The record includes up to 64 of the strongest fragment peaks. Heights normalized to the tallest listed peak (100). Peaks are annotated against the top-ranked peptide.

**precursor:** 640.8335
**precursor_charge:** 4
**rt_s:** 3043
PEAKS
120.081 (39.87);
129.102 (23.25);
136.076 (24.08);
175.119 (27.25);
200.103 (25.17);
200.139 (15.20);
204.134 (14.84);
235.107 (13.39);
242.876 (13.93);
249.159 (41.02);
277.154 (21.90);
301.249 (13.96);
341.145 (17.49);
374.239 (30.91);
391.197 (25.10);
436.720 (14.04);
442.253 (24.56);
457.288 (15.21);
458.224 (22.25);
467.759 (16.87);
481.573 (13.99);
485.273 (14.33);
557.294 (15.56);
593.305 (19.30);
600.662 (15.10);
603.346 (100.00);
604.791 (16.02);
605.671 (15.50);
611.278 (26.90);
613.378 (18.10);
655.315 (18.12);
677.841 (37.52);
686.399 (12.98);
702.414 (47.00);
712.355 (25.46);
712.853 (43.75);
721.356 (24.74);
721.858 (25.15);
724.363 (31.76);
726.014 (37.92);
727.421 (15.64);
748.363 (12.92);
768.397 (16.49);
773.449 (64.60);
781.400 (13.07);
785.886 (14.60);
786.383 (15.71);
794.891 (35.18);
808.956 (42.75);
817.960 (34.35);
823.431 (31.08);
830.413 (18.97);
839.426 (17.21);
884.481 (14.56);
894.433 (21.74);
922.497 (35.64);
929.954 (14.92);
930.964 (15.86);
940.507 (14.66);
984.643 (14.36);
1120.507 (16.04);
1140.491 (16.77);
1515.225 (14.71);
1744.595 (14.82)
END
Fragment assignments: 204.134: y2; 374.239: y4; 603.346: y6; 702.414: y7; 773.449: y8; 277.154: b2; 391.197: b3; 677.841: b11^2; 721.356: b12^2; 794.891: b13^2; 830.413: b14^2; 894.433: b15^2; 929.954: b16^2; 129.102: y1-H2O; 485.273: y5-NH3; 884.481: y9-NH3; 442.253: y9-H2O^2; 712.355: b12-H2O^2; 785.886: b13-H2O^2; 786.383: b13-NH3^2; 249.159: a2; 200.103: int AQ; 235.107: int SF; 120.081: imm. F; 136.076: imm. Y; 712.853: b12-H2O^2+i; 721.858: b12^2+i
Leading candidate: LYNLKDHNEQVSFAQAVTQGLGK (0.99)
Precursor mass error: -1.3 ppm; Bonds covered: 11 of 22; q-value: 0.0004; Source protein: Threonine synthase (thrC, P00934); Taxon: Escherichia coli; Observed mass: 2559.305 Da; Order not fixed by the main ion series: L1-Y2, L4-V11, T18-Q19, G20-L21, G22-K23

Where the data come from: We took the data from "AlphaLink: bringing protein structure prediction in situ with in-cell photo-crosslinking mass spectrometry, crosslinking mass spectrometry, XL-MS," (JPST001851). The sample derives from Escherichia coli. Escherichia coli K12 cells were grown with the photo-reactive amino acid photo-leucine and UV crosslinked in vivo; the membrane fraction was digested and crosslinked peptides enriched by strong cation exchange and size-exclusion chromatography. The crosslinks serve as distance restraints for AlphaLink, a modified AlphaFold2 that integrates experimental contacts into structure prediction. Conditions of this sample: run type: fraction series; strain: K12; material: cells; treatment: photo-leucine labelling and in-cell UV crosslinking; dose: 0.75 mM photo-leucine; time: 22 h growth; medium: M9 minimal medium with 0.2% glucose; extract: membrane fraction, crosslinked peptides enriched by SCX and SEC; fraction: SCX20_SEC10. The proteins were cleaved with trypsin. Acquired on Orbitrap Fusion Lumos.